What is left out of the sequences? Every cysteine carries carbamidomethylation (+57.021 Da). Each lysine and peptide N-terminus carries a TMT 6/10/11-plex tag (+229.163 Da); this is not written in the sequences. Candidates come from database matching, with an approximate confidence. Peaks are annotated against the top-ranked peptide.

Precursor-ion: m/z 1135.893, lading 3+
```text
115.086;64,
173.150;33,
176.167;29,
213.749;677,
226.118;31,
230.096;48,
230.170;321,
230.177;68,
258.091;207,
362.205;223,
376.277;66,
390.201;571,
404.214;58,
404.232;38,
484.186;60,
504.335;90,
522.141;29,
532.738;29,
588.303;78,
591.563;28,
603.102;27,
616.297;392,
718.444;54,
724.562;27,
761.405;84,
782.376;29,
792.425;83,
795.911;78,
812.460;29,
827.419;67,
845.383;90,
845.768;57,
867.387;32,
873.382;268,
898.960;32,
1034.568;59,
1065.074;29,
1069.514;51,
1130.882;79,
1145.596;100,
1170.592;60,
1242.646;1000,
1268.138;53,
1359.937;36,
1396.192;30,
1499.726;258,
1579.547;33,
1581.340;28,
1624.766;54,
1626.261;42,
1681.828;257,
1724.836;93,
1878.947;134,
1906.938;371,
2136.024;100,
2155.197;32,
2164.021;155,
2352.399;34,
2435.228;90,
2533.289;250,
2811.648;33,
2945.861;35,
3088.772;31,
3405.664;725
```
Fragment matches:
y1: 376.277
y2: 504.335
y4: 792.425
y7: 1145.596
y8: 1242.646
y10: 1499.726
y12: 1724.836
y17: 2533.289
b1: 390.201
b3: 616.297
b5: 873.382
b9++: 761.405
b10: 1681.828
b12: 1906.938
b14: 2164.021
a1: 362.205
a3: 588.303
a5: 845.383
a12: 1878.947
a14: 2136.024
precursor: 3405.664
internal PQ: 226.118
internal PC-CO: 230.096
internal PC: 258.091
internal PEPC: 484.186
whole tag: 230.170
First choice: CPEPCPPPKCPQPCPPQQCQQK - high, 99%
Calculated mass: 3404.6529 Da
Intensity explained: 73%
Backbone bonds with an ion: 11 of 21
Residues the ladder does not order: P2-E3, P4-C5, P6-K9, P11-Q12, P13-C14, P16-Q18, C19-Q20

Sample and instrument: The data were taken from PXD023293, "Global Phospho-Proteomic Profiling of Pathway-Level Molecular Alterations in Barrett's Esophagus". Species of origin: Homo sapiens. Sample details: material: esophageal biopsy; multiplexed: Barrett's esophagus, paired adjacent normal and non-Barrett's control biopsies. Protease: trypsin. Run on Q Exactive HF-X. The software merged each recognised isotope cluster into one peak at charge 1.